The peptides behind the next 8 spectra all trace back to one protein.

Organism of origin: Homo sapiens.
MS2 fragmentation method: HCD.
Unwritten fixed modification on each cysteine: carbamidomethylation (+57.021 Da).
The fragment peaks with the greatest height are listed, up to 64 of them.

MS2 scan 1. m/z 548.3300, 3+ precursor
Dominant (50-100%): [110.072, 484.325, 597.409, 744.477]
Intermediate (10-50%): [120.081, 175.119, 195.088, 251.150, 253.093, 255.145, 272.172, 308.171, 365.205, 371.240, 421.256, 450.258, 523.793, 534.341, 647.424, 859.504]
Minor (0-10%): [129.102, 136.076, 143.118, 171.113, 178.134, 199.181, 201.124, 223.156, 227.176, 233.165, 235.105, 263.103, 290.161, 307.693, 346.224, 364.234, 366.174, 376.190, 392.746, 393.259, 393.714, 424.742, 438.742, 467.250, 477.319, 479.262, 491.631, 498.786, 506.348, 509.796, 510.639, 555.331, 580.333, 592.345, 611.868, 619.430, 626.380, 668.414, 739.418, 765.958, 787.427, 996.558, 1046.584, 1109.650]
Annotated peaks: {"484.325": "y_4", "597.409": "y_5", "110.072": "Imm-H", "744.477": "y_6", "859.504": "y_7", "308.171": "b_3", "371.240": "y_3", "272.172": "y_2", "450.258": "b_8^2", "534.341": "b_5", "647.424": "b_6", "255.145": "y_2-17", "253.093": "int HD", "251.150": "int HI", "120.081": "Imm-F", "421.256": "b_4", "523.793": "b_9^2", "195.088": "int GH", "175.119": "y_1", "477.319": "int HILL", "223.156": "int HI-28", "498.786": "y_8^2", "364.234": "int HIL", "199.181": "int IL-28", "668.414": "y_11^2", "227.176": "int IL", "491.631": "y_12^3", "290.161": "b_3-18", "996.558": "y_8", "392.746": "b_7^2", "393.259": "a_4", "479.262": "int LLHD", "580.333": "b_10^2", "611.868": "y_10^2", "366.174": "int LHD", "506.348": "a_5", "619.430": "a_6", "1046.584": "b_9", "263.103": "int DF", "171.113": "b_2", "1109.650": "y_9", "510.639": "y_13^3", "555.331": "y_9^2", "376.190": "int DFL", "143.118": "a_2"}
Interpretation: LGHILLHDFLLVPR
Reliability: very high

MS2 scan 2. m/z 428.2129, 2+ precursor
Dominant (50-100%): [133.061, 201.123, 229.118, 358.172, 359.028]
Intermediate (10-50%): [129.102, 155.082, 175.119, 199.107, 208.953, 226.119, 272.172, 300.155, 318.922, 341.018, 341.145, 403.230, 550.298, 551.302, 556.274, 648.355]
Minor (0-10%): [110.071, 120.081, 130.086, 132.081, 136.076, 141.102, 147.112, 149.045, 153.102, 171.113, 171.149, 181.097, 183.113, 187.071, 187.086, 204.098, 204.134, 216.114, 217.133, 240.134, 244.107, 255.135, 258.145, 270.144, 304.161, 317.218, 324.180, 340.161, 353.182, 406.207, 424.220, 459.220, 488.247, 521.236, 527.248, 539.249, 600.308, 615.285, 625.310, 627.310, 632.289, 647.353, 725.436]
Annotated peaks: {"358.172": "y_4", "201.123": "a_2", "229.118": "b_2", "133.061": "y_1", "341.145": "y_4-17", "226.119": "int PGA", "300.155": "b_3", "155.082": "int PG", "199.107": "int PT", "556.274": "y_6", "171.113": "int PT-28", "627.310": "y_7", "204.098": "y_2", "459.220": "y_5", "424.220": "int PTPGA", "187.071": "y_2-17", "181.097": "int PT-18", "539.249": "y_6-17", "353.182": "int PTPG", "270.144": "int APT", "340.161": "y_4-18"}
Interpretation: DLAPTPGAN
Reliability: very high

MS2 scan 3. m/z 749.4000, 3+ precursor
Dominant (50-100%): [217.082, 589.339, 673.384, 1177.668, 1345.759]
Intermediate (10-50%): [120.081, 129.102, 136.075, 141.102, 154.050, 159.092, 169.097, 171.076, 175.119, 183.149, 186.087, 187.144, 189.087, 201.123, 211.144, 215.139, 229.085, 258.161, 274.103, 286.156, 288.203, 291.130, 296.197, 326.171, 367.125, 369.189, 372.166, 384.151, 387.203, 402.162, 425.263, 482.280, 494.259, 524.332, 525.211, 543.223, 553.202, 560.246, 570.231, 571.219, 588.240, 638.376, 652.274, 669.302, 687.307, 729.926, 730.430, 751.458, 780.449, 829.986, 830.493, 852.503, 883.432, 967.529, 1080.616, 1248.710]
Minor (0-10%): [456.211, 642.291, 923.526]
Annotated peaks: {"217.082": "b_2", "673.384": "y_12^2", "1177.668": "y_10", "589.339": "y_10^2", "1345.759": "y_12", "425.263": "y_3", "638.376": "y_5", "967.529": "y_8", "189.087": "a_2", "588.240": "b_5", "852.503": "y_7", "402.162": "b_4", "159.092": "Imm-W", "175.119": "y_1", "169.097": "int PA", "570.231": "b_5-18", "186.087": "int GQ", "288.203": "y_2", "326.171": "int PLD", "387.203": "int WVT", "687.307": "b_6", "183.149": "int LP-28", "187.144": "int TL-28", "369.189": "int WVT-18", "286.156": "int WV", "751.458": "y_6", "141.102": "int PA-28", "372.166": "int GQW", "494.259": "int PAPLD", "571.219": "b_5-17", "274.103": "b_3", "215.139": "int TL", "730.430": "y_13^2 13C", "258.161": "int WV-28", "883.432": "b_8-18", "780.449": "y_14^2", "830.493": "y_15^2 13C", "384.151": "b_4-18", "211.144": "int LP", "729.926": "y_13^2", "560.246": "a_5", "669.302": "b_6-18", "829.986": "y_15^2", "524.332": "y_4", "1248.710": "y_11", "1080.616": "y_9", "201.123": "int VT"}
Interpretation: SEGQWVTLPAPLDTINVHLR
Reliability: very high

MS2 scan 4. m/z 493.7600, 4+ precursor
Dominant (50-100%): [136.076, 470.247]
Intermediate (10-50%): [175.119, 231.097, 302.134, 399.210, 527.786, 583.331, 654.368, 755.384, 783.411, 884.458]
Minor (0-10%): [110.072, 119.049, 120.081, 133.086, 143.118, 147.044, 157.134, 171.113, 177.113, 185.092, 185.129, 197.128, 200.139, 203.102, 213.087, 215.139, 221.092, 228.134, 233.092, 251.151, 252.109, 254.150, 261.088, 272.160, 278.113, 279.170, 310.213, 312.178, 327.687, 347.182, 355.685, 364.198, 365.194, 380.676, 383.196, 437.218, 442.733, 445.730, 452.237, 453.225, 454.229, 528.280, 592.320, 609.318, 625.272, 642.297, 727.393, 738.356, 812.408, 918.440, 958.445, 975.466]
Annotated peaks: {"470.247": "y_4", "136.076": "Imm-Y", "583.331": "y_5", "399.210": "y_3", "654.368": "y_6", "175.119": "y_1", "755.384": "b_6", "783.411": "y_7", "527.786": "y_10^2", "231.097": "int TE", "884.458": "y_8", "302.134": "int TEA", "278.113": "b_2", "442.733": "y_8^2", "738.356": "b_6-17", "312.178": "y_2", "143.118": "int GL-28", "642.297": "b_5", "157.134": "int AI-28", "254.150": "int GLT-18", "365.194": "int NLH", "251.151": "int LH", "110.072": "Imm-H", "200.139": "int NL-28", "609.318": "y_11^2", "203.102": "int TE-28", "625.272": "b_5-17", "213.087": "int TE-18", "261.088": "b_2-17", "452.237": "y_4-18", "185.129": "int AI", "272.160": "int GLT", "975.466": "b_8", "215.139": "int LT", "171.113": "int GL", "197.128": "int LT-18", "221.092": "int YG", "252.109": "int HN", "727.393": "a_6", "327.687": "y_6^2", "453.225": "y_4-17", "228.134": "int NL", "958.445": "b_8-17", "918.440": "b_7"}
Interpretation: YNLHNLYGLTEAIASHR
Reliability: high

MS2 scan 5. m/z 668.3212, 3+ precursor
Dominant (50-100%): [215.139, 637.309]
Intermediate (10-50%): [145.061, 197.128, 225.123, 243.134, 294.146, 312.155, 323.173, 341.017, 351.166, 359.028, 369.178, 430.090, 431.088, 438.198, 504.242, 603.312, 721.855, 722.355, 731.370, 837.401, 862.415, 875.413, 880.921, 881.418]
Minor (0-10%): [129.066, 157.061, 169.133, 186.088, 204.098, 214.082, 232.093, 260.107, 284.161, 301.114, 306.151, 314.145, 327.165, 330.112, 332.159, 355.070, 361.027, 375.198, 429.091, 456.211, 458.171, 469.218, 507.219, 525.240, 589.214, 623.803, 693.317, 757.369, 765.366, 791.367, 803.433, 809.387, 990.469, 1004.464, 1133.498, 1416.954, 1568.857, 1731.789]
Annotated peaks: {"215.139": "a_2", "637.309": "y_6", "197.128": "int PV", "225.123": "b_2-18", "243.134": "b_2", "722.355": "y_13^2 13C", "881.418": "y_17^2 13C", "721.855": "y_13^2", "312.155": "b_3-18", "369.178": "b_4-18", "880.921": "y_17^2", "837.401": "y_16^2", "145.061": "int SG", "875.413": "y_8", "186.088": "y_2-18", "456.211": "b_5-18", "469.218": "y_4", "765.366": "y_14^2", "169.133": "int PV-28", "232.093": "int SGS", "314.145": "y_3-18", "214.082": "int SGS-18", "1004.464": "y_9", "623.803": "y_11^2", "1133.498": "y_10", "332.159": "y_3", "204.098": "y_2", "284.161": "int SPV", "757.369": "b_8"}
Interpretation: ELSGSSPVLEETHPAHQQG
Reliability: very high

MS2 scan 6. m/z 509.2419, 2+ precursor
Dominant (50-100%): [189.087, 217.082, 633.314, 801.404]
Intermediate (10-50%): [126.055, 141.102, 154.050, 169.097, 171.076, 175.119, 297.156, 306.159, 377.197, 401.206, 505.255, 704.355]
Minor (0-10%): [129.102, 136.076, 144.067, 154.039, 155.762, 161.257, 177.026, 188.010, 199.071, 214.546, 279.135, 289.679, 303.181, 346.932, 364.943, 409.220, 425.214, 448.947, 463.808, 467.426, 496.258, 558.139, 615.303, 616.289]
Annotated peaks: {"801.404": "y_7", "189.087": "a_2", "633.314": "y_5", "217.082": "b_2", "401.206": "y_7^2", "704.355": "y_6", "505.255": "y_4", "169.097": "int PA", "141.102": "int PA-28", "175.119": "y_1", "297.156": "int PAQ", "377.197": "y_3", "306.159": "y_2", "616.289": "y_5-17", "425.214": "int PAQQ", "199.071": "b_2-18"}
Interpretation: SEPAQQAMR
Reliability: very high

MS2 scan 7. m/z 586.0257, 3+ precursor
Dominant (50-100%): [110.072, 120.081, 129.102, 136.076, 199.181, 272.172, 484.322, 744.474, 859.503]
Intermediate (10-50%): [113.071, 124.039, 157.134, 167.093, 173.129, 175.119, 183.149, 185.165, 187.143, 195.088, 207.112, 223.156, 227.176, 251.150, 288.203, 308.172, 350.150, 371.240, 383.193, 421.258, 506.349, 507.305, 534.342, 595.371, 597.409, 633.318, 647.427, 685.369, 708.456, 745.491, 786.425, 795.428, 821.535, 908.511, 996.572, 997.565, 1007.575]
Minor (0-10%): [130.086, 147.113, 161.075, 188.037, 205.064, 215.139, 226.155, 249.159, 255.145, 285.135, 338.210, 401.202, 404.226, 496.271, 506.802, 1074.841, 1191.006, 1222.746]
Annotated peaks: {"199.181": "a_2", "110.072": "Imm-H", "120.081": "Imm-F", "484.322": "y_4", "744.474": "y_6", "859.503": "y_7", "272.172": "y_2", "308.172": "int LGH", "597.409": "y_5", "371.240": "y_3", "195.088": "int GH", "227.176": "b_2", "421.258": "b_4", "175.119": "y_1", "534.342": "b_5", "647.427": "b_6", "167.093": "int GH-28", "251.150": "int HI", "223.156": "int HI-28", "506.349": "a_5", "996.572": "y_8", "255.145": "y_2-17", "1222.746": "y_10", "506.802": "b_9^2"}
Interpretation: LLGHILLHDFLLVPR
Reliability: very high

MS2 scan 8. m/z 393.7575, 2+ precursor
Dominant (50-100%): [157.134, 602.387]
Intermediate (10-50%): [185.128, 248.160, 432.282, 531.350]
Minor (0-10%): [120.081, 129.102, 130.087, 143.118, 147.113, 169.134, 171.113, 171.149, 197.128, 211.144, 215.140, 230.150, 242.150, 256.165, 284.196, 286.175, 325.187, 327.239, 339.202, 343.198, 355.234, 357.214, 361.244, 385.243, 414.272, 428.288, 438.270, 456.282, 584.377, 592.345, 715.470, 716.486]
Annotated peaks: {"602.387": "y_6", "157.134": "a_2", "185.128": "b_2", "531.350": "y_5", "432.282": "y_4", "248.160": "y_2", "242.150": "int AVA", "256.165": "b_3", "361.244": "y_3", "143.118": "int AV-28", "355.234": "b_4", "171.113": "int AV", "147.113": "y_1", "327.239": "a_4", "129.102": "y_1-18", "230.150": "y_2-18", "584.377": "y_6-18", "715.470": "y_7", "197.128": "int LT-18", "130.087": "y_1-17", "286.175": "int ALT", "284.196": "int LAV", "414.272": "y_4-18", "215.140": "int LT", "385.243": "parent-17^2"}
Interpretation: ALAVALTK
Reliability: very high

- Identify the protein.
  Lysosomal alpha-glucosidase (GAA, P10253).

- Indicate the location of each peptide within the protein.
  LLGHILLHDFLLVPR (26-40), LGHILLHDFLLVPR (27-40), ELSGSSPVLEETHPAHQQG (41-59), DLAPTPGAN (282-290), YNLHNLYGLTEAIASHR (569-585), SEPAQQAMR (688-696), SEGQWVTLPAPLDTINVHLR (800-819), ALAVALTK (842-849).

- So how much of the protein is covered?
  97/952 residues (10%).